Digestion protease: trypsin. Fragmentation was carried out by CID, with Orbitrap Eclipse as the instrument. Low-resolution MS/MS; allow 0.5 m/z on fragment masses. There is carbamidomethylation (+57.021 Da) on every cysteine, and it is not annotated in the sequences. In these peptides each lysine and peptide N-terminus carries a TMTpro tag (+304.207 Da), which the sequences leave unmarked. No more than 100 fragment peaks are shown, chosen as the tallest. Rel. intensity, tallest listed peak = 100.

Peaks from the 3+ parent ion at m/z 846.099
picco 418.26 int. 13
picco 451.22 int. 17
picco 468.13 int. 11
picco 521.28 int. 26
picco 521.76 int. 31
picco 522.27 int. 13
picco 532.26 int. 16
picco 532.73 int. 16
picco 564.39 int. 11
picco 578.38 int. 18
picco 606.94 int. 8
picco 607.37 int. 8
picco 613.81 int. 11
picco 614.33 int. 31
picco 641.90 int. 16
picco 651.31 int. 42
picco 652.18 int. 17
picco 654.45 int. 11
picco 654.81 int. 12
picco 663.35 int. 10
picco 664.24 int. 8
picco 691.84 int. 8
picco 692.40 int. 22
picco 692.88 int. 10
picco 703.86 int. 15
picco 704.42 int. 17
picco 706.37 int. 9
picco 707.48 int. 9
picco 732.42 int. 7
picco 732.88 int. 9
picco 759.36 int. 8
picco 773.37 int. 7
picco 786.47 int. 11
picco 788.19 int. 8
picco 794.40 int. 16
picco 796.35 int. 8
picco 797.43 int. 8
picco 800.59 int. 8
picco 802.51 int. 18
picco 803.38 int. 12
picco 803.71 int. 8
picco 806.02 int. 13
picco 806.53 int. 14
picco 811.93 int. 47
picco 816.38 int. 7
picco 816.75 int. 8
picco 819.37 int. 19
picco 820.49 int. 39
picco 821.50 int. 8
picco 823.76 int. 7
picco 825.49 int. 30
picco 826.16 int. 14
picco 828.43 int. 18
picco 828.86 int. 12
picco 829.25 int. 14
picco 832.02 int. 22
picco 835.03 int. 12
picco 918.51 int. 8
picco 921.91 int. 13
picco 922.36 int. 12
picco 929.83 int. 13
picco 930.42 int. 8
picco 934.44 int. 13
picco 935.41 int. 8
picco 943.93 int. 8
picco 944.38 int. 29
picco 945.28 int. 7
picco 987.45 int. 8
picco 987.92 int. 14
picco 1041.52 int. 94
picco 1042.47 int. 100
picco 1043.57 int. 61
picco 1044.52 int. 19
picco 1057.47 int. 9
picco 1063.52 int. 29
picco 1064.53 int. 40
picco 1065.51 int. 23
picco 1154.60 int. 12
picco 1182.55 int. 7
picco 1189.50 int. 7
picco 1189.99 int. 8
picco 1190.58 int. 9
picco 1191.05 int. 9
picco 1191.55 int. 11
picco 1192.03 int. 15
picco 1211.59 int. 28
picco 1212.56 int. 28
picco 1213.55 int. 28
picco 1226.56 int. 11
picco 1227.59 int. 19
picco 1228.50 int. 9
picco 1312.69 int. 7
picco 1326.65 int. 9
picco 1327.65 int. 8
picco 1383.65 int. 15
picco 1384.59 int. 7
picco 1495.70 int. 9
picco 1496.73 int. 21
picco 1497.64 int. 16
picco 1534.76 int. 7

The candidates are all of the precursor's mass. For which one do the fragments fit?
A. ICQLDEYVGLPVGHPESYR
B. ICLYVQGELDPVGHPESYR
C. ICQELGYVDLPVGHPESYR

A (ICQLDEYVGLPVGHPESYR). Tally of matched b and y ions: 16 for A, 10 for B and 13 for C.

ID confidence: high
Explained peaks: b1 at 418.26, y9++ at 521.28, b2 at 578.38, y5 at 651.31, y5 13C at 652.18, b9++ at 691.84, b3 at 706.37, b4 at 819.37, b5 at 934.44, b5 13C at 935.41, b14++ at 943.93, y8 at 944.38, y8 13C at 945.28, y9 at 1041.52, b6 at 1063.52, y10 at 1154.60, y11 at 1211.59, b7 at 1226.56, b10 at 1495.70